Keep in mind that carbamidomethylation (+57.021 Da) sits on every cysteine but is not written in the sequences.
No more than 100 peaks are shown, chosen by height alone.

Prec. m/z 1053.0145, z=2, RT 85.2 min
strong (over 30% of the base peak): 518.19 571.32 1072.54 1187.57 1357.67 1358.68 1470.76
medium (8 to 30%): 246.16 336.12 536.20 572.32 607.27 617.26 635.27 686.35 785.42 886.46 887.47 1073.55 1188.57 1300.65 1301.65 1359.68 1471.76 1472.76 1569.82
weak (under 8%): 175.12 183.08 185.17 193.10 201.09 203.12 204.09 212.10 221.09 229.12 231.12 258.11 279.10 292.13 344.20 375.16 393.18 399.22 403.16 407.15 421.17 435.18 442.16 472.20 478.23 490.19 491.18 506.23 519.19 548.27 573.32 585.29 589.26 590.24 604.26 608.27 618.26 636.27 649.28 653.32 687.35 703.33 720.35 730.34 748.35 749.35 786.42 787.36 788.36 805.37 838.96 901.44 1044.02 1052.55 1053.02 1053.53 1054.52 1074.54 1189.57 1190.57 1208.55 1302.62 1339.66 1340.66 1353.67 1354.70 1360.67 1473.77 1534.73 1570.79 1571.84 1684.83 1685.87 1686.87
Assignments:
175.12,y1 +R
246.16,y2 +A
571.32,y5 +PVE
686.35,y6 +D
785.42,y7 +V
886.46,y8 +T
1072.54,y9 +W
1187.57,y10 +D
1300.65,y11 +L
1357.67,y12 +G
1470.76,y13 +I
1569.82,y14 +V
201.09,b2 +EA
258.11,b3 +G
421.17,b4 +Y
536.20,b5 +D
635.27,b6 +V
748.35,b7 +I
805.37,b8 +G
585.29,y10-18^2
1339.66,y12-18
183.08,b2-18
403.16,b4-18
518.19,b5-18
617.26,b6-18
730.34,b7-18
787.36,b8-18
393.18,a4
607.27,a6
720.35,a7
193.10,internal GY-28
221.09,internal GY
229.12,internal LD
279.10,internal YD
292.13,internal AGY
336.12,internal GYD
399.22,internal IGLD
435.18,internal GYDV
519.19,b5-18 13C
572.32,y5 13C
608.27,a6 13C
618.26,b6-18 13C
636.27,b6 13C
687.35,y6 13C
749.35,b7 13C
887.47,y8 13C
1073.55,y9 13C
1188.57,y10 13C
1189.57,y10 13C2
1190.57,y10 13C3
1301.65,y11 13C
1358.68,y12 13C
1359.68,y12 13C2
1360.67,y12 13C3
1471.76,y13 13C
1472.76,y13 13C2
1473.77,y13 13C3
First choice: EAGYDVIGLDWTVDPVEAR
Conf.: 99%
Modifications: none
Elemental formula: C94H141N23O32
Monoisotopic mass: 2104.0113 Da
Bond coverage: 15 of 18
Observed mass: 2104.014 Da
Order taken from the database: E1-A2, P15-E17

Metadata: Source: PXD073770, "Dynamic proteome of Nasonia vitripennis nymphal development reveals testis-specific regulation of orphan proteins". Source species: Nasonia vitripennis. The proteins underwent trypsin digestion. Spectra from Q Exactive HF.